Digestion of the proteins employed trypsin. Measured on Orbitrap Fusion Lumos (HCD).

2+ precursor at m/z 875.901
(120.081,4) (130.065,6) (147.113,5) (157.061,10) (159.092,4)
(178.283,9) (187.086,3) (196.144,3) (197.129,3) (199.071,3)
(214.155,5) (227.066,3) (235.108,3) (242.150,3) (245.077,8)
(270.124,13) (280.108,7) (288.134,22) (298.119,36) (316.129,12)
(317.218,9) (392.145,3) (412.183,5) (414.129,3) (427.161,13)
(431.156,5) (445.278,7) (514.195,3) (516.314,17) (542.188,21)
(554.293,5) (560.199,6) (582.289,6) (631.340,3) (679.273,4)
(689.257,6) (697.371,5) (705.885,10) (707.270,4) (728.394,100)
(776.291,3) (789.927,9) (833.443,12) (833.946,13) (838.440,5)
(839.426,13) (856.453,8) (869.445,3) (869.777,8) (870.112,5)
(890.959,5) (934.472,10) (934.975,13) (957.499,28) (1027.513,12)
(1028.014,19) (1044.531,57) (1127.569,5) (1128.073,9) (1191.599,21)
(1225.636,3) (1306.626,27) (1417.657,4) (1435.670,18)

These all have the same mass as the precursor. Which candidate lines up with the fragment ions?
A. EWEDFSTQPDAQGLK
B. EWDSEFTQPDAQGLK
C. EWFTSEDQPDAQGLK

The answer is EWEDFSTQPDAQGLK, option A. Matched b and y fragment ions: 15 for A, 11 for B and 9 for C.

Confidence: confident
Peak identities: 120.081: imm F; 147.113: y1; 159.092: imm W; 227.066: ED-H2O internal; 235.108: FS internal; 245.077: ED internal; 288.134: a2; 298.119: b2-H2O; 316.129: b2; 317.218: y3; 392.145: EDF internal; 412.183: QPDA internal; 427.161: b3-H2O; 431.156: WED internal; 445.278: y4; 516.314: y5; 542.188: b4-H2O; 560.199: b4; 582.289: PDAQGL internal; 631.340: y6; 679.273: a5; 689.257: b5-H2O; 707.270: b5; 728.394: y7; 776.291: b6-H2O; 838.440: y8-H2O; 839.426: y8-NH3; 856.453: y8; 957.499: y9; 1027.513: y10-NH3; 1044.531: y10; 1191.599: y11; 1306.626: y12; 1417.657: y13-H2O; 1435.670: y13